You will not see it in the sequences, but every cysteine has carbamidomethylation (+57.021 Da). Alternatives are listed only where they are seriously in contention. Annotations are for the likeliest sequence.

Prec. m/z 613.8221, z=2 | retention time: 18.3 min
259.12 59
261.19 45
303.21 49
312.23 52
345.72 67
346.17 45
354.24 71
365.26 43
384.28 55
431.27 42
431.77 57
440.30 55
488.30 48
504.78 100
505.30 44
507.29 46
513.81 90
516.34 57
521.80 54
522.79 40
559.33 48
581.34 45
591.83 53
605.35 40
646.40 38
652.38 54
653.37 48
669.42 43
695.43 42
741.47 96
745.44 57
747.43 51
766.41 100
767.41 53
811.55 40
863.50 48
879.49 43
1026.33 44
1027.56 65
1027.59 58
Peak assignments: 581.34 y5; 652.38 y6; 766.41 y7; 879.49 y8; 440.30 y8++; 1026.33 y9; 513.81 y9++; 646.40 b6; 767.41 y7 M+1
Best match: SIFLNAGDYVK - 0.99
PTMs: none; Calculated mass: 1225.6343 Da; Error: -3.8 ppm; Cleavages seen: 5 of 10; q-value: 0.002; Protein's organism: Saccharomyces cerevisiae; Measured neutral mass: 1225.630 Da

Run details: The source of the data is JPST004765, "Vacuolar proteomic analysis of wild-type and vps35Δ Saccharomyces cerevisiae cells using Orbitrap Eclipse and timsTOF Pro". Organism: Saccharomyces cerevisiae. Sample conditions: strain: BY4741; material: isolated vacuoles; genotype: wild type; time: stationary phase. Digestion: trypsin. Fragments were measured at unit resolution, so match them within 0.5 m/z.